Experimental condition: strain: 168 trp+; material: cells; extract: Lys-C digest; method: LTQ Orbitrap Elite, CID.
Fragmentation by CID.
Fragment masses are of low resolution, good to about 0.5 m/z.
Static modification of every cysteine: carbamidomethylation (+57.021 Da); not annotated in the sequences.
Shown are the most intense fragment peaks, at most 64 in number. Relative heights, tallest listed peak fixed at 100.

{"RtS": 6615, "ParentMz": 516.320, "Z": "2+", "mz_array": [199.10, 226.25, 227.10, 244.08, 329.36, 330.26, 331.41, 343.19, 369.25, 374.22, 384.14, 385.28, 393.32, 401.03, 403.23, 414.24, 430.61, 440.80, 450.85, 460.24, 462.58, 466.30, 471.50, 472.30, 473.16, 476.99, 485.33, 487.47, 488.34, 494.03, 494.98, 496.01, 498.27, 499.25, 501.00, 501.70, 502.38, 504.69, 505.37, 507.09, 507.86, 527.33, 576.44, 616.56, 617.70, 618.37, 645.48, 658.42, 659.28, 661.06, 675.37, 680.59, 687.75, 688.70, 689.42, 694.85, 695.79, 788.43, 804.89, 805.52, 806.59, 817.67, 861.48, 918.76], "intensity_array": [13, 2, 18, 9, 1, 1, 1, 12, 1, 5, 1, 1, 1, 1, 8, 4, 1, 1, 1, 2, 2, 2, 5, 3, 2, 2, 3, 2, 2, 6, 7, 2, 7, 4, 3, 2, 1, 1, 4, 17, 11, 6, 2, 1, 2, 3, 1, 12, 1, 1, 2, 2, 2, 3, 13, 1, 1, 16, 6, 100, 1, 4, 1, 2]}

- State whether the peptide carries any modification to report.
  No, none.

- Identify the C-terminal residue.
  That is lysine (K).

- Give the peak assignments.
  244.08,y2
343.19,y3
414.24,y4
527.33,y5
658.42,y6
805.52,y7
403.23,y7++
374.22,b3
505.37,b4
618.37,b5
689.42,b6
788.43,b7
199.10,a2
227.10,b2 or y2-NH3
507.09,parent-H2O++
659.28,y6 iso1
806.59,y7 iso1

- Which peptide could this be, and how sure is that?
  LIFMIAVPK
Conf.: near certain